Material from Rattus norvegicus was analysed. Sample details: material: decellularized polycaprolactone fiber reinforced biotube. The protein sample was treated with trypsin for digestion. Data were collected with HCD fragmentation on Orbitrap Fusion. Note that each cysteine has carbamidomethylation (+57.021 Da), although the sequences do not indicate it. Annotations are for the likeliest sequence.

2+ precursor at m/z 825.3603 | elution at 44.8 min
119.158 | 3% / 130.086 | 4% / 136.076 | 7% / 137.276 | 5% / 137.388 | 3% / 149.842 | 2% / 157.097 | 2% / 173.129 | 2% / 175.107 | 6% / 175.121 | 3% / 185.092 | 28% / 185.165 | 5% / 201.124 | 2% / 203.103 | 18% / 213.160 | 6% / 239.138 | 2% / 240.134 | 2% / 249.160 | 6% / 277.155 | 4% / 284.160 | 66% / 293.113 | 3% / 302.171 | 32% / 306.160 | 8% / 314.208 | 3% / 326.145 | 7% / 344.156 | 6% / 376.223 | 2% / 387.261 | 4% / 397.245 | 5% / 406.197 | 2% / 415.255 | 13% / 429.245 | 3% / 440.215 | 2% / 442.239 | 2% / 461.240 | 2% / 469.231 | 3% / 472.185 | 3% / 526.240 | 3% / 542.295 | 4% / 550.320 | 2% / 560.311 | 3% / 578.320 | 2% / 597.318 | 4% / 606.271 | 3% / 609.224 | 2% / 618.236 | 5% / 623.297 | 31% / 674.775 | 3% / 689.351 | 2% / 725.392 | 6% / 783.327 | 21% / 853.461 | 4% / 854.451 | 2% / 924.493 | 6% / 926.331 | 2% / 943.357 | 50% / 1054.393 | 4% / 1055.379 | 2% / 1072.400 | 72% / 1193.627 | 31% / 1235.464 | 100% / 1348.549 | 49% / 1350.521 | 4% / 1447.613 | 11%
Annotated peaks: [(175.121, "y1"), (306.160, "y2"), (526.240, "y4"), (623.297, "y5"), (783.327, "y6"), (943.357, "y7"), (472.185, "y7 2+"), (1072.400, "y8"), (1235.464, "y9"), (618.236, "y9 2+"), (1348.549, "y10"), (674.775, "y10 2+"), (1447.613, "y11"), (203.103, "b2"), (302.171, "b3"), (415.255, "b4"), (578.320, "b5"), (606.271, "y5-NH3"), (926.331, "y7-NH3"), (1054.393, "y8-H2O"), (1055.379, "y8-NH3"), (609.224, "y9-H2O 2+"), (185.092, "b2-H2O"), (284.160, "b3-H2O"), (397.245, "b4-H2O"), (560.311, "b5-H2O"), (689.351, "b6-H2O"), (175.107, "a2"), (387.261, "a4"), (550.320, "a5"), (173.129, "int. TV-CO"), (185.165, "int. VL-CO"), (201.124, "int. TV"), (213.160, "int. VL"), (249.160, "int. LY-CO"), (277.155, "int. LY"), (293.113, "int. YE"), (314.208, "int. TVL"), (376.223, "int. VLY"), (406.197, "int. LYE"), (136.076, "immonium Y")]
Best candidate: TTVLYECCPGYMR
P(correct): 0.99
Molecular formula: C70H108N18O22S3
Calculated mass: 1648.7048 Da
Share of listed intensity explained: 84%
Neutral mass: 1648.706 Da